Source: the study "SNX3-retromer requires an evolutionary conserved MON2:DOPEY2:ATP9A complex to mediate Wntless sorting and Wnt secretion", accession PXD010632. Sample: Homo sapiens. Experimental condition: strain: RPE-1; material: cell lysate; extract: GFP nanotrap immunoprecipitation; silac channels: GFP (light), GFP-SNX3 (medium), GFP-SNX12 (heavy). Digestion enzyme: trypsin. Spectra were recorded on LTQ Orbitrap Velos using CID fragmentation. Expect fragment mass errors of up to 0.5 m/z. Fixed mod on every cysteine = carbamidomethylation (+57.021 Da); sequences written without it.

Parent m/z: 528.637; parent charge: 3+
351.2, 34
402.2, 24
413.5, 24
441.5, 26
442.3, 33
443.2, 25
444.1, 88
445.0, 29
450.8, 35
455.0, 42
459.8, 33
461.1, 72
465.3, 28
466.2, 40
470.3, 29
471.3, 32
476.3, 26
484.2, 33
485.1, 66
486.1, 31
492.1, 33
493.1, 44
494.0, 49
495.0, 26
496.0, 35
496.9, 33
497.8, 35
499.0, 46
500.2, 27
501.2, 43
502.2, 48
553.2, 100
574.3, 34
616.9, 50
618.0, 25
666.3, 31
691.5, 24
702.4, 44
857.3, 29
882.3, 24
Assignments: 351.2 -> y3, 466.2 -> y4, 553.2 -> y5, 666.3 -> y6, 882.3 -> y8, 441.5 -> y8^2, 461.1 -> b4, 574.3 -> b5, 402.2 -> b7^2, 459.8 -> b8^2, 702.4 -> b6 or b13^2
Call: R[Label:13C(6)]IANLQTDLSDGLR[Label:13C(6)] [confident]
PTMs: a heavy SILAC label on R1 and a heavy SILAC label on R14
Elemental formula: C53[13C]12H114N22O23
Calculated mass: 1582.8830 Da
Bond coverage: 8 of 13
From protein: Filamin-A (FLNA, P21333)
Location: 63-76
Protein's organism: Homo sapiens
Neutral mass: 1582.889 Da